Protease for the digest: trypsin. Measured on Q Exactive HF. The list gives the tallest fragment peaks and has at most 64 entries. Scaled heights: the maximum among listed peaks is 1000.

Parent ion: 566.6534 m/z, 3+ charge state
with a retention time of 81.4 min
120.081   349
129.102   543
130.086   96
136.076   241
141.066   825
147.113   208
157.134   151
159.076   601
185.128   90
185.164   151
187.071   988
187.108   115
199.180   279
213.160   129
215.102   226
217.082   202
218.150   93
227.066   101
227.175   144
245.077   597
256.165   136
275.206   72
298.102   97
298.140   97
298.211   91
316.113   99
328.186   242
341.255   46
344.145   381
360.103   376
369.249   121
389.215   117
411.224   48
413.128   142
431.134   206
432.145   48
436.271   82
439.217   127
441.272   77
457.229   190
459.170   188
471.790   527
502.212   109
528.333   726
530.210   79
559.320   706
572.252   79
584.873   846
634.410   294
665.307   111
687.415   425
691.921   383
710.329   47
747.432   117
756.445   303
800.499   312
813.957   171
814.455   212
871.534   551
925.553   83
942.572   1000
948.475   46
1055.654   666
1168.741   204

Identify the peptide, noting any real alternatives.
ADEDVIIAALKGLGNAK
Probability correct: 0.99

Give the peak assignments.
129.10 y1-H2O | 130.09 y1-NH3 | 147.11 y1 | 157.13 internal-IA-CO | 159.08 a2 | 185.13 internal-IA | 185.16 internal-VI-CO | 187.07 b2 | 187.11 internal-DV-CO | 199.18 internal-II-CO | 213.16 internal-VI | 215.10 internal-DV | 217.08 internal-DE-CO | 218.15 y2 | 227.07 internal-DE-H2O | 227.18 internal-II | 245.08 internal-DE | 256.17 internal-IAA | 298.10 b3-H2O | 298.21 internal-IIA | 316.11 b3 | 328.19 internal-DVI | 344.15 internal-EDV | 360.10 internal-DED | 369.25 internal-IIAA | 389.22 y4 | 413.13 b4-H2O | 436.27 y9^2+ | 441.27 internal-DVII | 457.23 internal-EDVI | 459.17 internal-DEDV | 471.79 y10^2+ | 502.21 a5 | 528.33 y11^2+ | 530.21 b5 | 559.32 y6 | 584.87 y12^2+ | 634.41 y13^2+ | 687.42 y7 | 691.92 y14^2+ | 747.43 y15-H2O^2+ | 756.45 y15^2+ | 800.50 y8 | 813.96 y16^2+ | 814.46 y16^2+ iso1 | 871.53 y9 | 925.55 y10-NH3 | 942.57 y10 | 1055.65 y11 | 1168.74 y12

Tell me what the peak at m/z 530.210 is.
m/z: 530.210 | Ion: b5 | Description: the first 5 residues (ADEDV), charge 1+

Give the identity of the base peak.
Ion: y10. m/z: 942.572. Corresponds to the last 10 residues (AALKGLGNAK), charge 1+.